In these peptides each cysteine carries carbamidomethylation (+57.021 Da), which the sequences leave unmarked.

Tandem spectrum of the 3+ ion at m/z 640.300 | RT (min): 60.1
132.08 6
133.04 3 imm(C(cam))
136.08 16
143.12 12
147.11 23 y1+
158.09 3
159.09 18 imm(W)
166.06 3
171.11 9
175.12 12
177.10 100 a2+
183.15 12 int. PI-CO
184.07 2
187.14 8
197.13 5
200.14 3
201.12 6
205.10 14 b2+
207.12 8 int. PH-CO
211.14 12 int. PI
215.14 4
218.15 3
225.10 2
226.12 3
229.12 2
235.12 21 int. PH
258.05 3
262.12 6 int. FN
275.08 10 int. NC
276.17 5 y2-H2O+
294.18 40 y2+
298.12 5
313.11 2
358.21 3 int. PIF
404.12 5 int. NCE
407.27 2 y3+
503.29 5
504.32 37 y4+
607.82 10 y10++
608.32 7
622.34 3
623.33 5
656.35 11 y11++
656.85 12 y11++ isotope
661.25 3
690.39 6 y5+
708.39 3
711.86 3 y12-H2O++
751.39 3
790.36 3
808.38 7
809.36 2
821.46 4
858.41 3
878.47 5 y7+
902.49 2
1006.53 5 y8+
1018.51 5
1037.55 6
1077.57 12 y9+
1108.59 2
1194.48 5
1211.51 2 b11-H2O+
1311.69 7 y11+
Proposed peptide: GFNCEPHAQSTWPIFK
Est. probability: 99%
Calculated mass: 1917.8832 Da | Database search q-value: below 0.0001 | From protein: Eukaryotic translation initiation factor 3 subunit B (DPMN_035275, A0A9D4M701) | Protein positions: 304-319 | Neutral mass: 1917.878 Da | Residues the ladder does not order: G1-F2, N3-E5, S10-T11

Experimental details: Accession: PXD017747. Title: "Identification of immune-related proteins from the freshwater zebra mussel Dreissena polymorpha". The material is from Dreissena polymorpha. Proteolysis was carried out with trypsin. The peptides were measured on Q Exactive HF.